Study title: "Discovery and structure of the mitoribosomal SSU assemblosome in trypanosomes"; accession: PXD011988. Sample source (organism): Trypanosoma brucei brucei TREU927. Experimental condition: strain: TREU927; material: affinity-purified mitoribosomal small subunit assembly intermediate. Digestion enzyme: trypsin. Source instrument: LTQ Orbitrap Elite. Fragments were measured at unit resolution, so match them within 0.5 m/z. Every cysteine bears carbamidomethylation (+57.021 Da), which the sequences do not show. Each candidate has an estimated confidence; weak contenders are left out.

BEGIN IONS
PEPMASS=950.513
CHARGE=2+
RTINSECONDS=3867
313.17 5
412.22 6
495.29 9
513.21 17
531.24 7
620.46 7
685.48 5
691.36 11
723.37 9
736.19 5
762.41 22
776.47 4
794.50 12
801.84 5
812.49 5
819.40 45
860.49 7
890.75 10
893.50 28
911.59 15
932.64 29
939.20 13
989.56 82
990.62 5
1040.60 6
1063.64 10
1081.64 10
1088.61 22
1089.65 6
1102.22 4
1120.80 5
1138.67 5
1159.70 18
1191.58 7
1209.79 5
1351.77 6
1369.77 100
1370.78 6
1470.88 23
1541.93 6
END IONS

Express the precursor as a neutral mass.
The neutral mass is 1899.011 Da, from (m/z − 1.00728) × 2.

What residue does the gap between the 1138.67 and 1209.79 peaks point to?
Difference 71.12, in line with alanine (A) (residue mass 71.04).

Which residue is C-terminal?
Lysine, written K.

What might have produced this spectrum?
{"SGTIATPLAVGLGAACELAK": "almost certain, 99%"}

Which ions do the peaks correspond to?
620.46 [y(5)] | 691.36 [y(6)] | 762.41 [y(7)] | 819.40 [y(8)] | 932.64 [y(9)] | 989.56 [y(10)] | 495.29 [y(10)++] | 1088.61 [y(11)] | 1159.70 [y(12)] | 1369.77 [y(14)] | 685.48 [y(14)++] | 1470.88 [y(15)] | 736.19 [y(15)++] | 1541.93 [y(16)] | 531.24 [b(6)] | 812.49 [b(9)] | 911.59 [b(10)] | 1081.64 [b(12)] | 1138.67 [b(13)] | 1209.79 [b(14)] | 313.17 [y(3)-H2O] | 1351.77 [y(14)-H2O] | 412.22 [b(5)-H2O] | 513.21 [b(6)-H2O] | 723.37 [b(8)-H2O] | 794.50 [b(9)-H2O] | 893.50 [b(10)-H2O] | 1063.64 [b(12)-H2O] | 1120.80 [b(13)-H2O] | 1191.58 [b(14)-H2O] | 990.62 [y(10) iso1] | 1089.65 [y(11) iso1] | 1370.78 [y(14) iso1]

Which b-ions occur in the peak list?
b6, b9, b10, b12, b13 and b14.

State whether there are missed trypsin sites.
Zero.

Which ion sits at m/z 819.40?
mz=819.40; ion=y(8); description=the last 8 residues (GAACELAK), charge 1+